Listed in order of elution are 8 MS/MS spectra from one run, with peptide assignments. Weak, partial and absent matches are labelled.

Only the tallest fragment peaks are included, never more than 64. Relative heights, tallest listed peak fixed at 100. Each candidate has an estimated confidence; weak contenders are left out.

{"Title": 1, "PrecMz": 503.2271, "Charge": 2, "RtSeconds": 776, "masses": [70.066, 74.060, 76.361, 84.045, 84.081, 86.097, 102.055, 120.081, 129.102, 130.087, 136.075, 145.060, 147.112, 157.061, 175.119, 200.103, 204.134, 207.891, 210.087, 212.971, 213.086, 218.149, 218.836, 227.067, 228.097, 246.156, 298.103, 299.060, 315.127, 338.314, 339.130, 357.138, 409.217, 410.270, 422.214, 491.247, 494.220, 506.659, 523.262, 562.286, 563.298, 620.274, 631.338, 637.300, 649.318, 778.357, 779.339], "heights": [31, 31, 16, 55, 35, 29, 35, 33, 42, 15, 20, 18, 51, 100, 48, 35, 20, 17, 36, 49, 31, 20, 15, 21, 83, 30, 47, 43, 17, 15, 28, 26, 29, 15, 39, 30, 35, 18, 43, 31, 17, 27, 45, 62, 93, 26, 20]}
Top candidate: [+27.9949]-QAESASDAAK [high, 85%]
Fragment assignments:
* 157.061 = b1
* 649.318 = y7
* 228.097 = b2
* 84.045 = Imm-E-H2O
* 147.112 = y1
* 129.102 = y1-H2O
* 210.087 = b2-H2O
* 84.081 = Imm-K-NH3
* 102.055 = Imm-E
* 494.220 = p-H2O++
* 200.103 = a2
* 562.286 = y6
* 491.247 = y5
* 339.130 = b3-H2O
* 778.357 = y8
* 357.138 = b3
* 218.149 = y2
* 130.087 = y1-NH3

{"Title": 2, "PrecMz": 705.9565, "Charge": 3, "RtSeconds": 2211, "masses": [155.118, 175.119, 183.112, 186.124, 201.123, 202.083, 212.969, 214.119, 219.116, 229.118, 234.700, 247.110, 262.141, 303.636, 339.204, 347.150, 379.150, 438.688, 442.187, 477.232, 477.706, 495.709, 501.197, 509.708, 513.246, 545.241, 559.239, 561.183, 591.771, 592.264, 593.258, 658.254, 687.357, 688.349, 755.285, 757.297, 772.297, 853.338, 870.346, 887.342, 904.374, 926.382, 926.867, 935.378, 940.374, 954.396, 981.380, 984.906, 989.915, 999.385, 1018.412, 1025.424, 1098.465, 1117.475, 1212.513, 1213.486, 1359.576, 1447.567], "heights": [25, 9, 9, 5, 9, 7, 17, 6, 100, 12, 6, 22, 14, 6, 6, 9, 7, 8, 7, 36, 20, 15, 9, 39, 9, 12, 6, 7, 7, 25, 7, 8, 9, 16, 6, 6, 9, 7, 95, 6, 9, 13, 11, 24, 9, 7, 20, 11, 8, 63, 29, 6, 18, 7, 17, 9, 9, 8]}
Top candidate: M[+15.9949]VNN[+0.9840]GHSFNVEYDDSQDK [high, 85%]; M[+15.9949]VN[+0.9840]NGHSFNVEYDDSQDK [very low, 15%]
Fragment assignments, taking the likeliest candidate:
* 219.116 = a2
* 870.346 = y7
* 999.385 = y8
* 509.708 = b9++
* 477.232 = y4
* 1018.412 = b9
* 592.264 = y5
* 935.378 = y16++
* 247.110 = b2
* 981.380 = y8-H2O
* 1098.465 = y9
* 1212.513 = y10
* 262.141 = y2
* 926.382 = y16-H2O++
* 229.118 = VE internal
* 926.867 = y16-NH3++
* 984.906 = y17++
* 1359.576 = y11
* 183.112 = b2-CH4SO
* 501.197 = b9-NH3++
* 904.374 = b8
* 201.123 = VE-CO internal
* 1117.475 = b10
* 853.338 = y7-NH3
* 379.150 = b7++
* 757.297 = b7
* 559.239 = b10++
* 214.119 = VN internal
* 887.342 = b8-NH3
* 186.124 = VN-CO internal

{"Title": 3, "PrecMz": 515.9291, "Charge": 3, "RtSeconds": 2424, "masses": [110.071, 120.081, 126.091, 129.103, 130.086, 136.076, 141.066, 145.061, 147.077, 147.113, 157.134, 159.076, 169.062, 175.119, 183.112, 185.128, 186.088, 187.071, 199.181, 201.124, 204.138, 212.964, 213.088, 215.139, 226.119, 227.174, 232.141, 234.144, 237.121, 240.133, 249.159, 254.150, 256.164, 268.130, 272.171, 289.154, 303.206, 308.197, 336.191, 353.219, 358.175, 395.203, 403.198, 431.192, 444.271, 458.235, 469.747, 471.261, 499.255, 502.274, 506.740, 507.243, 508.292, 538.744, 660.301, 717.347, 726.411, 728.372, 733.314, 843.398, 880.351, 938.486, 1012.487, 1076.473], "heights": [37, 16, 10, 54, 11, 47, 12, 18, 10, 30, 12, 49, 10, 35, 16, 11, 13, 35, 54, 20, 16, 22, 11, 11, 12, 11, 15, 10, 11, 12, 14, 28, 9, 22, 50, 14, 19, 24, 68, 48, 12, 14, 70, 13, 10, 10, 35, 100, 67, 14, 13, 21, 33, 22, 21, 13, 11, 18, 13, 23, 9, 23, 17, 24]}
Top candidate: LLDKPVM[+15.9949]W[+31.9898]GGEPR [high, 85%]
Fragment assignments:
* 199.181 = a2
* 272.171 = y2
* 175.119 = y1
* 1076.473 = y9
* 538.744 = y9++
* 660.301 = y11++
* 506.740 = y9-CH4SO++
* 733.314 = y6
* 227.174 = b2
* 458.235 = y4
* 880.351 = y7

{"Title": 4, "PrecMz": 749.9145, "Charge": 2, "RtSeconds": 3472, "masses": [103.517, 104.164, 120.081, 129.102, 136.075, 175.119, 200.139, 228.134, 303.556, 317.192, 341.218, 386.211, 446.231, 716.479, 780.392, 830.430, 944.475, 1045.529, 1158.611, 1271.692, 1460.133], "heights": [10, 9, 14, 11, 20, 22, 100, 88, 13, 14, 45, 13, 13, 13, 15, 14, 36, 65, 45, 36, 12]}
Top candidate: NILLTNE[+14.0157]QLEAAR [moderate, 80%]; NILLTNEQLE[+14.0157]AAR [very low, 5%]
Fragment assignments, taking the likeliest candidate:
* 200.139 = a2
* 228.134 = b2
* 1045.529 = y9
* 1158.611 = y10
* 341.218 = b3
* 944.475 = y8
* 1271.692 = y11
* 175.119 = y1
* 830.430 = y7
* 317.192 = y3
* 446.231 = y4

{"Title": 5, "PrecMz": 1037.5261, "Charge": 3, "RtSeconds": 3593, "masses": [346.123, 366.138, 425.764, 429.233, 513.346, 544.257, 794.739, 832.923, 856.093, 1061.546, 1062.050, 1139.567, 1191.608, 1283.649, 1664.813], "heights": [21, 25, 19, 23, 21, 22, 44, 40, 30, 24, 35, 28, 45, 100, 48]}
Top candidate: VVETDPSPYC[+71.0371]IVAPDTVIHC[+71.0371]EGEPIKR as its M+1 isotope [high, 90%]
Fragment assignments:
* 1283.649 = y22++
* 1664.813 = y14
* 1191.608 = y20++
* 832.923 = y14++
* 1062.050 = y18++ 13C
* 1139.567 = y9
* 1061.546 = y18++
* 429.233 = b4
* 544.257 = b5
* 513.346 = y4
* 346.123 = ETD internal

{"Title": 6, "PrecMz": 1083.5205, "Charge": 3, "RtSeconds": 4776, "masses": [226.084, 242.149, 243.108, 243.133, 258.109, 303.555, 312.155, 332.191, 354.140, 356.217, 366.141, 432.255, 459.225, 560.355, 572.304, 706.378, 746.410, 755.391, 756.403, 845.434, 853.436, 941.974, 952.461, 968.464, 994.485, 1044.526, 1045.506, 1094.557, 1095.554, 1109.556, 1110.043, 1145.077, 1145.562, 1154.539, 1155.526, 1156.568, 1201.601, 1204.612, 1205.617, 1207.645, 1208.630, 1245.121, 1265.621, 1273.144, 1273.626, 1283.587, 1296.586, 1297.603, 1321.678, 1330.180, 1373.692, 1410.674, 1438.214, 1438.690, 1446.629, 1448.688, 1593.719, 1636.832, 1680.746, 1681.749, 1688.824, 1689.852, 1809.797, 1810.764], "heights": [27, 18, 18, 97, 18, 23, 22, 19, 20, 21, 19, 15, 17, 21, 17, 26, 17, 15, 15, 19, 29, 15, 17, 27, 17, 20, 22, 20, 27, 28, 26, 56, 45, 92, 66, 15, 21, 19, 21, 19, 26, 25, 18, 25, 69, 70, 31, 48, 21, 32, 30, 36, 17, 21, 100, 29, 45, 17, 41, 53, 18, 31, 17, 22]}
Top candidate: ENQESLGSLAEWN[+0.9840]VENLQSLEEADKGSLR as its M+2 isotope [moderate, 65%]; ENQESLGSLAEWNVEN[+0.9840]LQSLEEADKGSLR as its M+2 isotope [very low, 20%]; ENQESLGSLAEWNVENLQ[+0.9840]SLEEADKGSLR as its M+2 isotope [very low, 5%]
Fragment assignments, taking the likeliest candidate:
* 1273.626 = y23++
* 1145.077 = y20++
* 1330.180 = y24++
* 1373.692 = y25++
* 1109.556 = y19++
* 226.084 = b2-H2O
* 1245.121 = y22++
* 1201.601 = y21++
* 1321.678 = y24-NH3++
* 1205.617 = y11 13C
* 560.355 = y5
* 354.140 = b3-H2O
* 1204.612 = y11
* 1688.824 = y15
* 746.410 = y7
* 1438.214 = y26++
* 432.255 = y4

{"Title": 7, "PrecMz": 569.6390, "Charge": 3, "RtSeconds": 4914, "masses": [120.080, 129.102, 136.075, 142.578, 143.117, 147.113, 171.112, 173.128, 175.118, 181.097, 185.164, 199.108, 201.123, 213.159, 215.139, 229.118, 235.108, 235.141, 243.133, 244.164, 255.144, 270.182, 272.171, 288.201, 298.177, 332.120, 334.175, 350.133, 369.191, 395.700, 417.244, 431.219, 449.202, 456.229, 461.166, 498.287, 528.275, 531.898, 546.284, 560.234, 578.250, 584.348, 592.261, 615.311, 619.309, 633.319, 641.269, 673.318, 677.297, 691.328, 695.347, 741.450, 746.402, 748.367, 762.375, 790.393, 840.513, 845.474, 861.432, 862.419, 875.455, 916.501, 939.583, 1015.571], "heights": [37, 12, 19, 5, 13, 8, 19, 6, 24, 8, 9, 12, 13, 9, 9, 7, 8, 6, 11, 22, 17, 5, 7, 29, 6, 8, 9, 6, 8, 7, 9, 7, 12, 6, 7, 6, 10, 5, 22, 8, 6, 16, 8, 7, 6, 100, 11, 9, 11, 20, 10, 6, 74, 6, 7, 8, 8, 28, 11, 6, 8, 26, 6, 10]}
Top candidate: IEDSFVVAVLSEEIR as its M+1 isotope [very high, 99%]
Fragment assignments:
* 633.319 = y5
* 746.402 = y6
* 120.080 = Imm-F
* 288.201 = y2
* 845.474 = y7
* 916.501 = y8
* 175.118 = y1
* 546.284 = y4
* 691.328 = b6
* 171.112 = VA internal
* 201.123 = LS internal
* 143.117 = VA-CO internal
* 449.202 = DSFV internal
* 861.432 = b8
* 243.133 = b2
* 1015.571 = y9
* 528.275 = y4-H2O
* 417.244 = y3
* 673.318 = b6-H2O
* 215.139 = a2
* 334.175 = SFV internal
* 213.159 = VL internal
* 185.164 = VL-CO internal
* 235.108 = SF internal
* 790.393 = b7
* 592.261 = b5
* 332.120 = DSF-H2O internal
* 615.311 = y5-H2O
* 173.128 = LS-CO internal
* 350.133 = DSF internal
* 270.182 = VVA internal

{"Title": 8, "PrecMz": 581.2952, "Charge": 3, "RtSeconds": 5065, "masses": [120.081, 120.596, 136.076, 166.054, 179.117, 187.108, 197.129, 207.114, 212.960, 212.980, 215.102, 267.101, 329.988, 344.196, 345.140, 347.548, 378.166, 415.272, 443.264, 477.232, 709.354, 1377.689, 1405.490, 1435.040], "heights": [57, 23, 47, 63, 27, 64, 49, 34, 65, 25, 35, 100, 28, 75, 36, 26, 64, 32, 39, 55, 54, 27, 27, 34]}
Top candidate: DVYVVTDQIPVFVTM[+15.9949] [high, 90%]
Fragment assignments:
* 267.101 = y2
* 344.196 = PVF internal
* 187.108 = a2
* 378.166 = b3
* 166.054 = y1
* 120.081 = Imm-F
* 477.232 = b4
* 709.354 = y6
* 197.129 = PV internal
* 136.076 = Imm-Y
* 443.264 = PVFV internal
* 345.140 = TDQ internal
* 215.102 = b2

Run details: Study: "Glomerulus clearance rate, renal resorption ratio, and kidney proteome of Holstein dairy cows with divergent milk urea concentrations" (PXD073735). Organism(s): Bos taurus. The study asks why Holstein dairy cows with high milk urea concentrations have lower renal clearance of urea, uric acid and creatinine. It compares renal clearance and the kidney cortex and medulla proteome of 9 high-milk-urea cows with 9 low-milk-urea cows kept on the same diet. The sample: strain: German Holstein; material: kidney cortex and medulla; medium: total mixed ration, 15% crude protein. Protein digestion was performed with trypsin. Spectra from Q Exactive HF.